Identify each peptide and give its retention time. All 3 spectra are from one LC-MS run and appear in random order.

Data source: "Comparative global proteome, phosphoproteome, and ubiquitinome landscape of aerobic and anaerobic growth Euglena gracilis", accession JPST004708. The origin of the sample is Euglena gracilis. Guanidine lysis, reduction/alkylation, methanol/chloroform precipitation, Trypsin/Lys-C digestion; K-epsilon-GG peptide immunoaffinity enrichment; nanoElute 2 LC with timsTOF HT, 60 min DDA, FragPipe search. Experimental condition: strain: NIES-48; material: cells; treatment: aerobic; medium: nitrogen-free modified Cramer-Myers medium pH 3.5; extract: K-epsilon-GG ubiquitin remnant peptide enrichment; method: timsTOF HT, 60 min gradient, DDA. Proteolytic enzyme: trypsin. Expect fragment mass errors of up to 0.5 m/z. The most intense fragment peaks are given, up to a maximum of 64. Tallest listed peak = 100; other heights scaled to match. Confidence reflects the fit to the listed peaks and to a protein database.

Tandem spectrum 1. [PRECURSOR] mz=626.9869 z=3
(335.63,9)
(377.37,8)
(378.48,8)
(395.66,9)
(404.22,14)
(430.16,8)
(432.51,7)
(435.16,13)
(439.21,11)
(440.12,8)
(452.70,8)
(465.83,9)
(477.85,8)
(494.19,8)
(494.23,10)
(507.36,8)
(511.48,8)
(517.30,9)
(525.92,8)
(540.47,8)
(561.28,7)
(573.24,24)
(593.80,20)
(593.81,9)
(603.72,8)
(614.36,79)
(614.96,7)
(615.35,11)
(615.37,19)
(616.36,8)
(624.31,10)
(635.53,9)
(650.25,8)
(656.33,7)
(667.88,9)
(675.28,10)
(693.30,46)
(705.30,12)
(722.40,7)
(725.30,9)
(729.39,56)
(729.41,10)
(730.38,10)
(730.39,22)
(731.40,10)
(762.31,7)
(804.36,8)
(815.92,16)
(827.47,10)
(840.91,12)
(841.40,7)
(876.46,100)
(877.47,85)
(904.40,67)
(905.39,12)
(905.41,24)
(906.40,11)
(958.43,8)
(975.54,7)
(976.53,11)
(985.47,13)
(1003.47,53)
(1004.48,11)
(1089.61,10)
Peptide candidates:
* AQDKSYPGGVFDPLGLSK - very strong
What each peak is:
(335.63,9) "n/a"
(377.37,8) "n/a"
(378.48,8) "n/a"
(395.66,9) "b7^2"
(404.22,14) "y4"
(430.16,8) "n/a"
(432.51,7) "n/a"
(435.16,13) "n/a"
(439.21,11) "n/a"
(440.12,8) "n/a"
(452.70,8) "b9^2"
(465.83,9) "n/a"
(477.85,8) "n/a"
(494.19,8) "n/a"
(494.23,10) "n/a"
(507.36,8) "n/a"
(511.48,8) "n/a"
(517.30,9) "y5"
(525.92,8) "n/a"
(540.47,8) "n/a"
(561.28,7) "n/a"
(573.24,24) "n/a"
(593.80,20) "y12^2"
(593.81,9) "n/a"
(603.72,8) "n/a"
(614.36,79) "y6"
(614.96,7) "n/a"
(615.35,11) "n/a"
(615.37,19) "n/a"
(616.36,8) "n/a"
(624.31,10) "b12-H2O^2"
(635.53,9) "n/a"
(650.25,8) "n/a"
(656.33,7) "n/a"
(667.88,9) "n/a"
(675.28,10) "b6-H2O or y13^2"
(693.30,46) "b6"
(705.30,12) "n/a"
(722.40,7) "n/a"
(725.30,9) "n/a"
(729.39,56) "y7"
(729.41,10) "n/a"
(730.38,10) "n/a"
(730.39,22) "n/a"
(731.40,10) "n/a"
(762.31,7) "a7"
(804.36,8) "n/a"
(815.92,16) "n/a"
(827.47,10) "n/a"
(840.91,12) "y16^2"
(841.40,7) "n/a"
(876.46,100) "y8"
(877.47,85) "n/a"
(904.40,67) "b9 or y17^2"
(905.39,12) "n/a"
(905.41,24) "n/a"
(906.40,11) "n/a"
(958.43,8) "n/a"
(975.54,7) "y9"
(976.53,11) "n/a"
(985.47,13) "b10-H2O"
(1003.47,53) "b10"
(1004.48,11) "b10 13C"
(1089.61,10) "y11"
Retention time: 40.1 min

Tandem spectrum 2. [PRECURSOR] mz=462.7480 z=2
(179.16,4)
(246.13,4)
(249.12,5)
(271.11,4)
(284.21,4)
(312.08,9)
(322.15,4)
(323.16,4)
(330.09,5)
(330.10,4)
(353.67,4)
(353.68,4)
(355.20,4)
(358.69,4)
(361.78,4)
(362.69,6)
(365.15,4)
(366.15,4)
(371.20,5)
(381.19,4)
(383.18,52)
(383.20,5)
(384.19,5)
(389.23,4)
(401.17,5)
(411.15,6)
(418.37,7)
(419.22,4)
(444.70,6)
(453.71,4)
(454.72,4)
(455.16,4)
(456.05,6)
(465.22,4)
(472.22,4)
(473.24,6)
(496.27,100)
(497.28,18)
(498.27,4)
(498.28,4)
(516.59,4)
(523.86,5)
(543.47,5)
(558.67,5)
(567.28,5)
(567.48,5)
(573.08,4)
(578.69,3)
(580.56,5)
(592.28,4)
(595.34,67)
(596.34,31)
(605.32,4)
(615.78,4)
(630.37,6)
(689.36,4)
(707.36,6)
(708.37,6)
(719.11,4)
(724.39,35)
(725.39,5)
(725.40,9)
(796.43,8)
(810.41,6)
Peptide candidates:
* EAEVIHAR - very strong
What each peak is:
(179.16,4) "n/a"
(246.13,4) "y2"
(249.12,5) "n/a"
(271.11,4) "n/a"
(284.21,4) "n/a"
(312.08,9) "b3-H2O"
(322.15,4) "n/a"
(323.16,4) "n/a"
(330.09,5) "b3"
(330.10,4) "n/a"
(353.67,4) "n/a"
(353.68,4) "n/a"
(355.20,4) "n/a"
(358.69,4) "n/a"
(361.78,4) "n/a"
(362.69,6) "n/a"
(365.15,4) "n/a"
(366.15,4) "n/a"
(371.20,5) "n/a"
(381.19,4) "n/a"
(383.18,52) "y3"
(383.20,5) "n/a"
(384.19,5) "n/a"
(389.23,4) "n/a"
(401.17,5) "n/a"
(411.15,6) "b4-H2O"
(418.37,7) "n/a"
(419.22,4) "n/a"
(444.70,6) "n/a"
(453.71,4) "n/a"
(454.72,4) "n/a"
(455.16,4) "n/a"
(456.05,6) "n/a"
(465.22,4) "n/a"
(472.22,4) "n/a"
(473.24,6) "n/a"
(496.27,100) "y4"
(497.28,18) "y4 13C"
(498.27,4) "n/a"
(498.28,4) "n/a"
(516.59,4) "n/a"
(523.86,5) "n/a"
(543.47,5) "n/a"
(558.67,5) "n/a"
(567.28,5) "n/a"
(567.48,5) "n/a"
(573.08,4) "n/a"
(578.69,3) "n/a"
(580.56,5) "n/a"
(592.28,4) "n/a"
(595.34,67) "y5"
(596.34,31) "y5 13C"
(605.32,4) "n/a"
(615.78,4) "n/a"
(630.37,6) "n/a"
(689.36,4) "n/a"
(707.36,6) "n/a"
(708.37,6) "n/a"
(719.11,4) "n/a"
(724.39,35) "y6"
(725.39,5) "y6 13C"
(725.40,9) "n/a"
(796.43,8) "n/a"
(810.41,6) "n/a"
Retention time: 6.3 min

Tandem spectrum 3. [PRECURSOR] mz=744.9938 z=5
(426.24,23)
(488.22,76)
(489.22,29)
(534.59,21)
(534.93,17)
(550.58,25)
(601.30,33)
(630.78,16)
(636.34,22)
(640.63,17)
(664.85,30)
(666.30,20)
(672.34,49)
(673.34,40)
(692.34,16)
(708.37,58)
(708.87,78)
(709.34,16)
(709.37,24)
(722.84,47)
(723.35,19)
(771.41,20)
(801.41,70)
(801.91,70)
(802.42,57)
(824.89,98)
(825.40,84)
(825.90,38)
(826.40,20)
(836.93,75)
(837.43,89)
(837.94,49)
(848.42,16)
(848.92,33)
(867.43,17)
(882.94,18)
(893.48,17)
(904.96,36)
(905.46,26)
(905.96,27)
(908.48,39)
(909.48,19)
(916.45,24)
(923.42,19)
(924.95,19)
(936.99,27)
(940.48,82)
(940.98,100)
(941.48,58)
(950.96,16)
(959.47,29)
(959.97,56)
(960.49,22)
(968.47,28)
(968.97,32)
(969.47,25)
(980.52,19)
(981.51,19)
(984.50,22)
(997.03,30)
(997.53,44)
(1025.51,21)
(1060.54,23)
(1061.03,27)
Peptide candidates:
* DAESRLNHHLSALFGLSSLAWSGHLIHVAIPESR - very strong
What each peak is:
(426.24,23) "n/a"
(488.22,76) "y4"
(489.22,29) "y4 13C"
(534.59,21) "n/a"
(534.93,17) "n/a"
(550.58,25) "n/a"
(601.30,33) "y5"
(630.78,16) "b11^2"
(636.34,22) "y11^2"
(640.63,17) "n/a"
(664.85,30) "n/a"
(666.30,20) "b12^2"
(672.34,49) "y6 or b6"
(673.34,40) "n/a"
(692.34,16) "n/a"
(708.37,58) "n/a"
(708.87,78) "n/a"
(709.34,16) "n/a"
(709.37,24) "n/a"
(722.84,47) "b13^2"
(723.35,19) "n/a"
(771.41,20) "y7"
(801.41,70) "n/a"
(801.91,70) "n/a"
(802.42,57) "n/a"
(824.89,98) "b15^2"
(825.40,84) "n/a"
(825.90,38) "n/a"
(826.40,20) "n/a"
(836.93,75) "n/a"
(837.43,89) "n/a"
(837.94,49) "n/a"
(848.42,16) "n/a"
(848.92,33) "n/a"
(867.43,17) "n/a"
(882.94,18) "n/a"
(893.48,17) "y16^2"
(904.96,36) "n/a"
(905.46,26) "n/a"
(905.96,27) "n/a"
(908.48,39) "y8"
(909.48,19) "y8 13C"
(916.45,24) "n/a"
(923.42,19) "b8"
(924.95,19) "b17^2"
(936.99,27) "y17^2"
(940.48,82) "n/a"
(940.98,100) "n/a"
(941.48,58) "n/a"
(950.96,16) "n/a"
(959.47,29) "b18-H2O^2"
(959.97,56) "n/a"
(960.49,22) "n/a"
(968.47,28) "n/a"
(968.97,32) "b18^2"
(969.47,25) "n/a"
(980.52,19) "y18^2"
(981.51,19) "n/a"
(984.50,22) "n/a"
(997.03,30) "n/a"
(997.53,44) "n/a"
(1025.51,21) "b19^2"
(1060.54,23) "n/a"
(1061.03,27) "b20^2"
Retention time: 51.2 min